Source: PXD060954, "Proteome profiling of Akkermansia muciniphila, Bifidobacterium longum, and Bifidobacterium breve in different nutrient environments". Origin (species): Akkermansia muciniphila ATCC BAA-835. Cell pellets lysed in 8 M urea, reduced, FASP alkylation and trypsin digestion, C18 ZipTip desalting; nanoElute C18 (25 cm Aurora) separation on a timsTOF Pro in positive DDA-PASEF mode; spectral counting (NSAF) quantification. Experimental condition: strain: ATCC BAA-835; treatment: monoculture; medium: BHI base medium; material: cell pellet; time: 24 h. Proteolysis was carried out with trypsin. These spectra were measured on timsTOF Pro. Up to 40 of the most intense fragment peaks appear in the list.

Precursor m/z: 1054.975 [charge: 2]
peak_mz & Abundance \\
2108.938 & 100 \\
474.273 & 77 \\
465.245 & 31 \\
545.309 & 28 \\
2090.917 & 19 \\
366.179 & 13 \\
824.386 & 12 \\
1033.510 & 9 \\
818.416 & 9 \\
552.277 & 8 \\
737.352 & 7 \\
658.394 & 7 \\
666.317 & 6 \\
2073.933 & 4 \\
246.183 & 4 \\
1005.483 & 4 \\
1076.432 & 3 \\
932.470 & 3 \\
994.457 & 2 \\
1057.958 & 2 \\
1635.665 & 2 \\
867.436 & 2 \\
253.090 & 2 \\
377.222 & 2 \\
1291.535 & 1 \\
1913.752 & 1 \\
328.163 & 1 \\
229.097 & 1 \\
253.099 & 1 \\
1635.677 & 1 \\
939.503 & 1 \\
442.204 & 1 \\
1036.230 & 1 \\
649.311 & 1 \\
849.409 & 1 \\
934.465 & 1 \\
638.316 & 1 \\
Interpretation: HDIVSNASC(+47.98)TTNC(+57.02)LAPMVK (good, 90%)
Modifications: trioxidation on C9 and carbamidomethylation on C13
Calculated mass: 2107.9337 Da
Bonds covered: 15 of 18
Organism: Akkermansia muciniphila
Observed mass: 2107.935 Da
Ions assigned: [(246.183, "y2"), (253.090, "b2"), (366.179, "b3"), (377.222, "y3"), (465.245, "b4"), (474.273, "y4"), (545.309, "y5"), (552.277, "b5"), (658.394, "y6"), (666.317, "b6"), (737.352, "b7"), (818.416, "y7"), (824.386, "b8"), (932.470, "y8"), (1033.510, "y9"), (1076.432, "b10"), (1291.535, "b12"), (1635.677, "b15"), (2108.938, "prec")]